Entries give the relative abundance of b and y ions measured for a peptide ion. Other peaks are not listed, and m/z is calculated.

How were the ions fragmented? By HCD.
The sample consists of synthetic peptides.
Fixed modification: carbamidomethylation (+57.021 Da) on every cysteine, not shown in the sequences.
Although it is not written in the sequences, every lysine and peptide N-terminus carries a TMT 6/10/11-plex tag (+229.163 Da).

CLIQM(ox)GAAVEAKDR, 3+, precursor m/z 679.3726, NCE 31
(931.499 1000) = b13²⁺
(175.119 917) = y1
(359.724 458) = y4²⁺
(646.845 417) = y10²⁺
(616.369 375) = b3
(744.428 250) = b4
(390.201 208) = b1
(503.285 208) = b2
(573.327 208) = y9²⁺
(847.484 208) = y5
(946.552 208) = y6
(1017.589 208) = y7
(710.874 167) = y11²⁺
(767.416 167) = y12²⁺
(823.958 167) = y13²⁺
(509.298 125) = y7²⁺
(718.441 125) = y4
(1090.559 125) = b8
(424.245 83) = y5²⁺
(473.780 83) = y6²⁺
(544.817 83) = y8²⁺
(1145.648 83) = y9
(1318.670 83) = b10

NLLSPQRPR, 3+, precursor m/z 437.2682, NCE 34
(457.297 1000) = b2
(344.213 610) = b1
(570.381 310) = b3
(272.172 220) = y2
(657.413 170) = b4
(175.119 160) = y1
(327.196 150) = y5²⁺
(653.384 150) = y5
(740.416 120) = y6
(427.254 90) = y7²⁺
(370.712 80) = y6²⁺
(483.796 60) = y8²⁺
(853.500 50) = y7
(568.343 40) = b8²⁺
(519.817 30) = b7²⁺
(556.331 30) = y4
(428.273 20) = y3
(966.584 20) = y8
(214.640 10) = y3²⁺
(882.525 10) = b6

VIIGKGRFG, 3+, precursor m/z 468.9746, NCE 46
(329.239 1000) = b1
(442.323 800) = b2
(555.407 160) = b3
(223.108 150) = y2
(850.510 140) = y6
(1076.678 140) = y8
(436.230 130) = y4
(963.594 130) = y7
(538.843 120) = y8²⁺
(612.428 100) = b4
(485.347 80) = b5²⁺
(482.301 60) = y7²⁺
(379.209 50) = y3
(513.857 50) = b6²⁺
(793.488 30) = y5

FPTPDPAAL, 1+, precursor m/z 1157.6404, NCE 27
(787.419 1000) = b5
(781.409 350) = y8
(575.339 250) = b3
(377.239 240) = b1
(583.309 150) = y6
(1026.546 110) = b8
(371.229 80) = y4
(955.509 60) = b7
(474.291 20) = b2

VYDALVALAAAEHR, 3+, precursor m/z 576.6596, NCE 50
(607.329 1000) = b3
(678.366 650) = b4
(175.119 360) = y1
(312.178 330) = y2
(791.450 320) = b5
(329.239 250) = b1
(654.332 140) = y6
(583.295 110) = y5
(492.302 90) = b2
(512.258 70) = y4
(767.416 40) = y7
(838.453 40) = y8
(890.518 40) = b6
(441.220 30) = y3
(256.632 10) = y4²⁺
(292.151 10) = y5²⁺
(961.556 10) = b7

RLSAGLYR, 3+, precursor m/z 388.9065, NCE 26
(508.288 1000) = y4
(414.269 870) = b6²⁺
(495.800 680) = b7²⁺
(175.119 650) = y1
(338.182 410) = y2
(579.325 380) = y5
(193.639 230) = b1²⁺
(451.266 220) = y3
(666.357 220) = y6
(357.727 170) = b5²⁺
(827.530 140) = b6
(293.697 100) = b3²⁺
(779.441 100) = y7
(290.166 70) = y5²⁺
(250.181 60) = b2²⁺
(226.137 50) = y3²⁺
(714.446 50) = b5
(254.648 40) = y4²⁺
(329.216 40) = b4²⁺

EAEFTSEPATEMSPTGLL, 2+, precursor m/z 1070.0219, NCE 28
(1023.483 1000) = b7
(500.308 710) = y5
(1639.736 300) = b13
(587.340 240) = y6
(1552.704 240) = b12
(1116.561 200) = y11
(1191.573 170) = b9
(1421.663 170) = b11
(1292.621 100) = b10
(706.361 90) = b4
(894.441 90) = b6
(559.292 80) = b3
(807.409 80) = b5
(948.471 50) = y9
(359.213 40) = b1
(1120.536 40) = b8
(718.380 30) = y7

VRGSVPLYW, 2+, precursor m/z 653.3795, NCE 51
(629.393 1000) = b4
(329.239 882) = b1
(315.200 824) = b4²⁺
(205.097 735) = y1
(728.462 529) = b5
(485.340 382) = b2
(542.361 323) = b3
(413.261 265) = b6²⁺
(364.734 177) = b5²⁺
(368.160 147) = y2
(825.514 147) = b6

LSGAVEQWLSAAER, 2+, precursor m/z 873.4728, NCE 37
(914.514 1000) = b7
(1403.691 910) = y13
(175.119 770) = y1
(343.254 770) = b1
(558.345 590) = b4
(786.456 570) = b6
(657.413 560) = b5
(960.490 430) = y8
(1316.659 350) = y12
(430.286 330) = b2
(1089.532 320) = y9
(1100.594 310) = b8
(487.308 260) = b3
(533.268 240) = y5
(832.431 200) = y7
(1188.601 200) = y10
(1571.827 180) = b13
(646.352 170) = y6
(1213.678 170) = b9
(1259.638 130) = y11
(446.236 120) = y4
(375.199 100) = y3
(1300.710 90) = b10
(304.162 60) = y2
(1371.747 50) = b11
(1442.784 50) = b12
(630.323 20) = y11²⁺

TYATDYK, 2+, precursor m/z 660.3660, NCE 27
(539.339 1000) = y2
(781.393 750) = b5
(331.218 260) = b1
(565.318 160) = b3
(989.514 160) = y6
(755.414 150) = y4
(826.451 150) = y5
(376.276 140) = y1
(494.281 130) = b2
(654.366 110) = y3
(666.366 80) = b4
(944.456 50) = b6

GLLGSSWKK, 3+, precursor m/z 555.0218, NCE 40
(400.276 1000) = b2
(376.276 910) = y1
(287.192 780) = b1
(744.445 690) = b6
(513.360 580) = b3
(575.853 560) = y6²⁺
(632.395 520) = y7²⁺
(1150.698 400) = y6
(570.381 360) = b4
(657.413 300) = b5
(644.395 210) = b8²⁺
(733.534 210) = y2
(688.937 200) = y8²⁺
(930.525 190) = b7
(460.310 160) = y3²⁺
(547.342 140) = y5²⁺
(503.826 130) = y4²⁺
(1006.645 120) = y4
(367.270 100) = y2²⁺
(919.613 90) = y3
(1093.677 90) = y5
(1263.782 50) = y7